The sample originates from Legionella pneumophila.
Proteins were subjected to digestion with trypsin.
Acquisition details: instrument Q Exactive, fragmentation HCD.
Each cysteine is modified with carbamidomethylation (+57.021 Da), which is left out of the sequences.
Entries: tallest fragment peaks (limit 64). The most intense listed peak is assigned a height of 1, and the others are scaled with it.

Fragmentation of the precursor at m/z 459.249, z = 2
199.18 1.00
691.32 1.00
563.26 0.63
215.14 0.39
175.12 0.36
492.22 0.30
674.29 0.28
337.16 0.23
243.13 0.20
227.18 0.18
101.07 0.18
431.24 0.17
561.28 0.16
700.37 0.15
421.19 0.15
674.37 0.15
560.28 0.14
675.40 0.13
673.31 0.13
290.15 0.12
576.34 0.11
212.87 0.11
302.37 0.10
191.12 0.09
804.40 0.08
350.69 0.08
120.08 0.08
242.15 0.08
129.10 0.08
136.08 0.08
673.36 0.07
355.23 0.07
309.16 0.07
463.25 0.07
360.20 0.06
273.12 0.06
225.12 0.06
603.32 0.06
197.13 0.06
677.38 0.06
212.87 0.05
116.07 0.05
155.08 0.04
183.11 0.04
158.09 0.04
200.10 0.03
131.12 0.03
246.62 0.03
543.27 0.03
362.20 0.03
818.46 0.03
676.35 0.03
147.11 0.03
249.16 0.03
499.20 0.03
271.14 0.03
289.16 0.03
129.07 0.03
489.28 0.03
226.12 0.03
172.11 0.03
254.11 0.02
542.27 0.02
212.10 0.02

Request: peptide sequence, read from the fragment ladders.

The precursor, m/z 459.249 with charge state 2+, has neutral mass 916.483 Da.

The y-ion series, read from the C-terminus, with a start of 19.018 (water plus a proton):
y1 175.12: +156.10 = R
y2 290.15: +115.03 = D
y3 421.19: +131.04 = M
y4 492.22: +71.03 = A
y5 563.26: +71.04 = A
y6 691.32: +128.06 = Q
y7 804.40: +113.08 = L/I
Last y -> MH+ (whole peptide): 113.09 = L/I

The b series is read from the N-terminus and starts from a proton (1.007):
b2 227.18: +226.17 = tentatively L/I + L/I
b3 355.23: +128.05 = Q

We match the spectrum to LIQAAMDR, calculated mass 916.480 Da. The steps do not tell L from I, so the letters chosen there are not shown by the ladders.

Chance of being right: 99%
What each peak is:
y1+: 175.12
y2+: 290.15
y3+: 421.19
y4+: 492.22
y4++: 246.62
y5+: 563.26
y6+: 691.32
y7+: 804.40
b2+: 227.18
b3+: 355.23
y1-NH3+: 158.09
y2-NH3+: 273.12
y6-H2O+: 673.31
y6-NH3+: 674.29
y6-H2O++: 337.16
a2+: 199.18
int(QA-CO): 172.11
int(QA): 200.10
int(IQ): 242.15
int(QAA): 271.14
imm Q: 101.07